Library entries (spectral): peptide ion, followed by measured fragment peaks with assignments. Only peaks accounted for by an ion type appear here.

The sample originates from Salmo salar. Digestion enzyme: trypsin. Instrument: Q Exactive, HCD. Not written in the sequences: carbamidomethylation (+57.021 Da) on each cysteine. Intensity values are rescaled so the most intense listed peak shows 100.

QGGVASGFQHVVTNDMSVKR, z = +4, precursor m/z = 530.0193
m/z 159.077, Int. 7 (int AS)
m/z 169.061, Int. 10 (b2-NH3)
m/z 171.112, Int. 8 (int VA)
m/z 173.128, Int. 7 (int VT-CO)
m/z 175.119, Int. 48 (y1)
m/z 201.123, Int. 7 (int VT)
m/z 209.140, Int. 9 (int HV-CO)
m/z 214.118, Int. 6 (int GGV)
m/z 219.080, Int. 8 (int MS)
m/z 230.076, Int. 8 (int ND)
m/z 237.135, Int. 9 (int HV)
m/z 303.215, Int. 13 (y2)
m/z 310.681, Int. 12 (y5++)
m/z 325.151, Int. 27 (b4-NH3)
m/z 368.196, Int. 12 (y6++)
m/z 395.201, Int. 8 (b5-H2O)
m/z 402.280, Int. 12 (y3)
m/z 425.218, Int. 6 (y7++)
m/z 476.226, Int. 39 (b10-H2O++)
m/z 489.315, Int. 100 (y4)
m/z 525.761, Int. 8 (precursor-NH3++++)
m/z 575.304, Int. 9 (b12-H2O++)
m/z 620.359, Int. 47 (y5)
m/z 643.334, Int. 9 (y11++)
m/z 735.380, Int. 32 (y6)
m/z 814.380, Int. 36 (b9-H2O)
m/z 849.423, Int. 30 (y7)
m/z 950.480, Int. 44 (y8)
m/z 951.454, Int. 13 (b10-H2O)
m/z 1049.543, Int. 48 (y9)
m/z 1148.604, Int. 15 (y10)
Probability: 0.99

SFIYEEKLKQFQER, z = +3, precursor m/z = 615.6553
m/z 136.076, Int. 37 (immonium Y)
m/z 175.119, Int. 20 (y1)
m/z 207.113, Int. 100 (a2)
m/z 235.108, Int. 27 (b2)
m/z 293.113, Int. 6 (int YE)
m/z 579.294, Int. 11 (y4)
m/z 603.329, Int. 12 (y9++)
m/z 658.847, Int. 6 (y10-H2O++)
m/z 707.349, Int. 31 (y5)
m/z 749.389, Int. 44 (y11++)
m/z 805.928, Int. 21 (y12++)
m/z 835.440, Int. 37 (y6)
m/z 948.526, Int. 33 (y7)
Probability: 0.99

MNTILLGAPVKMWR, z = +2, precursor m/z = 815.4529
m/z 159.092, Int. 10 (immonium W)
m/z 175.119, Int. 12 (y1)
m/z 187.145, Int. 4 (int TI-CO)
m/z 197.128, Int. 7 (int PV)
m/z 198.088, Int. 6 (int NT-H2O)
m/z 215.139, Int. 34 (int TI)
m/z 216.097, Int. 8 (int NT)
m/z 246.090, Int. 28 (b2)
m/z 329.127, Int. 40 (b3-H2O)
m/z 329.181, Int. 7 (int NTI)
m/z 347.137, Int. 41 (b3)
m/z 442.209, Int. 11 (b4-H2O)
m/z 460.219, Int. 6 (b4)
m/z 887.483, Int. 12 (y7)
m/z 944.514, Int. 100 (y8)
m/z 1057.596, Int. 62 (y9)
m/z 1170.683, Int. 57 (y10)
m/z 1283.776, Int. 9 (y11)
Probability: 0.99

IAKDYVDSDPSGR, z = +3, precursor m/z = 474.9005
m/z 112.088, Int. 4 (immonium R-NH3)
m/z 136.076, Int. 16 (immonium Y)
m/z 157.098, Int. 3 (int PS-CO)
m/z 157.134, Int. 9 (a2)
m/z 158.093, Int. 6 (y1-NH3)
m/z 175.071, Int. 4 (int DS-CO)
m/z 175.119, Int. 21 (y1)
m/z 185.057, Int. 6 (int DS-H2O)
m/z 185.092, Int. 4 (int PS)
m/z 185.129, Int. 5 (b2)
m/z 200.140, Int. 6 (int AK)
m/z 203.067, Int. 4 (int DS)
m/z 208.617, Int. 25 (y4++)
m/z 232.141, Int. 5 (y2)
m/z 251.103, Int. 4 (int DY-CO)
m/z 279.099, Int. 6 (int DY)
m/z 302.146, Int. 3 (y3-NH3)
m/z 315.167, Int. 5 (int AKD)
m/z 319.173, Int. 22 (y3)
m/z 378.166, Int. 3 (int DYV)
m/z 398.215, Int. 6 (y4-H2O)
m/z 399.200, Int. 6 (y4-NH3)
m/z 416.226, Int. 100 (y4)
m/z 428.254, Int. 3 (b4)
m/z 531.254, Int. 5 (y5)
m/z 591.312, Int. 4 (b5)
m/z 618.287, Int. 8 (y6)
m/z 690.380, Int. 4 (b6)
m/z 715.305, Int. 2 (y7-H2O)
m/z 733.312, Int. 10 (y7)
Probability: 0.99

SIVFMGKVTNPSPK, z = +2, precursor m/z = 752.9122
m/z 120.081, Int. 11 (immonium F)
m/z 129.102, Int. 71 (y1-H2O)
m/z 147.113, Int. 16 (y1)
m/z 173.128, Int. 75 (a2)
m/z 201.123, Int. 100 (b2)
m/z 244.166, Int. 51 (y2)
m/z 300.191, Int. 25 (b3)
m/z 428.248, Int. 18 (y4)
m/z 643.335, Int. 14 (y6)
m/z 927.524, Int. 19 (y9)
m/z 1058.561, Int. 42 (y10)
m/z 1205.623, Int. 14 (y11)
Probability: 0.99